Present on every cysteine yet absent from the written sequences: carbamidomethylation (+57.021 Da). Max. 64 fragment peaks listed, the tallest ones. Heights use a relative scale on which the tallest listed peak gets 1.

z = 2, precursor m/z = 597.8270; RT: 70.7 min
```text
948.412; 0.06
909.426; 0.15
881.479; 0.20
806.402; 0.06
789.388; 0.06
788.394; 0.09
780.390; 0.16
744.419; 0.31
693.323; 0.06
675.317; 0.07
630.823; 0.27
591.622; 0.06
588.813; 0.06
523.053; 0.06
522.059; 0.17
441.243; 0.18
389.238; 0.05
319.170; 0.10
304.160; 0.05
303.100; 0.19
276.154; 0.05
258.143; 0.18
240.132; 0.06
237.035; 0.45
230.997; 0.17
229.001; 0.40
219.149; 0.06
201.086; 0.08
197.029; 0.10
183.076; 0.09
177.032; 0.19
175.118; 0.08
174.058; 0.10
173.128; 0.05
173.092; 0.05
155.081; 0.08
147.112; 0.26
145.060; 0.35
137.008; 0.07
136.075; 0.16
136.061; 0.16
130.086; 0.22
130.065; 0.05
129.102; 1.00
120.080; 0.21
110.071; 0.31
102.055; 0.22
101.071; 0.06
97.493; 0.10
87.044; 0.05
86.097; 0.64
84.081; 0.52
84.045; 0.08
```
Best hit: EAIHNQLLEK
Estimated confidence: 99%
Molecular formula: C52H87N15O17
Bonds covered: 7 of 9
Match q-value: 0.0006
Precursor neutral mass: 1193.639 Da
Residues whose order the peaks leave open: E1-A2, N5-Q6
Annotation: 129.102 -> y1-H2O; 86.097 -> immonium L/I; 84.081 -> immonium K-NH3; 110.071 -> immonium H; 744.419 -> y6; 147.112 -> y1; 102.055 -> a1; 130.086 -> y1-NH3; 881.479 -> y7; 258.143 -> y2-H2O; 441.243 -> y7²⁺; 788.394 -> b7-H2O; 183.076 -> b2-H2O; 84.045 -> immonium E-H2O; 201.086 -> b2; 675.317 -> b6-H2O; 101.071 -> immonium Q; 806.402 -> b7; 588.813 -> p-H2O²⁺; 789.388 -> b7-NH3; 693.323 -> b6; 389.238 -> y3; 276.154 -> y2; 173.092 -> a2

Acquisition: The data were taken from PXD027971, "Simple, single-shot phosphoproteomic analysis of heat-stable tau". Organisms in this study: Macaca mulatta and Rattus norvegicus. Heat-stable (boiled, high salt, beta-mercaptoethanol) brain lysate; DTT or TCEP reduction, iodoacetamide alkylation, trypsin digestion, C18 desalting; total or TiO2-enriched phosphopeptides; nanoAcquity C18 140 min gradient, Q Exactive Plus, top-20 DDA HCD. Sample conditions: material: dorsolateral prefrontal cortex; time: 7 years of age; age group: young; extract: heat-stable fraction, total lysate (unenriched). Proteins were cut into peptides with trypsin.